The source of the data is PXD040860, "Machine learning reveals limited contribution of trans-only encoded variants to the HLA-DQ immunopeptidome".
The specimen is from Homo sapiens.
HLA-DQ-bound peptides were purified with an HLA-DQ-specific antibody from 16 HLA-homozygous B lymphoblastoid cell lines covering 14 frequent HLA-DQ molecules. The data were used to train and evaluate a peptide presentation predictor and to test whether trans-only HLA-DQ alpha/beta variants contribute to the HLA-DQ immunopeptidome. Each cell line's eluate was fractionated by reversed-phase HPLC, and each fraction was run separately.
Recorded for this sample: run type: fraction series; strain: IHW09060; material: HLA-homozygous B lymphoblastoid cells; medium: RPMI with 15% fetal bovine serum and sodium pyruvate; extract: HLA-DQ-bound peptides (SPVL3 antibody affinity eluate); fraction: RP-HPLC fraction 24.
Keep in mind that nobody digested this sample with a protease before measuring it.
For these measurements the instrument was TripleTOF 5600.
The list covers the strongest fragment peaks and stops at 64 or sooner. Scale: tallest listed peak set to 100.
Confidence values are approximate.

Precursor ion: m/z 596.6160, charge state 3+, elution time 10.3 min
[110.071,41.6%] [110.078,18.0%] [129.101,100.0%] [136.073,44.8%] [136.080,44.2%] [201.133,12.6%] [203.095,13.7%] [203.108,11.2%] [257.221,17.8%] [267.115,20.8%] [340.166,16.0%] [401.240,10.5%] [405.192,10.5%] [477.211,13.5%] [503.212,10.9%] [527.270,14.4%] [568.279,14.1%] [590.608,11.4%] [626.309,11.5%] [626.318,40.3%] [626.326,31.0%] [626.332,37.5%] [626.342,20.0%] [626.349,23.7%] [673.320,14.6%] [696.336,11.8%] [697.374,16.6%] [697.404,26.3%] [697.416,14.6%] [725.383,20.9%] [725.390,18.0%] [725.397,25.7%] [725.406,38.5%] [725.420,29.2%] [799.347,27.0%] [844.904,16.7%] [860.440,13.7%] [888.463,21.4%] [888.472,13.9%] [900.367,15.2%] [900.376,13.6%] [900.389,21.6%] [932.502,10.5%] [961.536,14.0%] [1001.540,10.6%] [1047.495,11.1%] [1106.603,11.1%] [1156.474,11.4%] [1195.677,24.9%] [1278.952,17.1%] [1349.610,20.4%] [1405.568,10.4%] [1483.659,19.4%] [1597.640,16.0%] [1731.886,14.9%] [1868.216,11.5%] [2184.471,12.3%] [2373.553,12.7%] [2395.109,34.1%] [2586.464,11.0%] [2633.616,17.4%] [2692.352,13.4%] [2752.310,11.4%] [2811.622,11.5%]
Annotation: 203.108 [y2 +PS]; 340.166 [y3 +H]; 568.279 [y5 +VE]; 696.336 [y6 +Q]; 799.347 [y7 +C]; 900.389 [y8 +T]; 844.904 [y15^2]; 626.326 [b6]; 725.397 [b7 +V]; 888.463 [b8 +Y]; 697.404 [a7]; 590.608 [precursor-H2O^3]; 626.332 [int PRSGEV]; 110.071 [imm H]; 136.073 [imm Y]
Assignment: VPRSGEVYTCQVEHPS
Probability: 99%
PTMs: none | Precursor error: -2.6 ppm | Cleavages seen: 9 of 15 | Order not fixed by the main ion series: P2-E6, V12-E13, P15-S16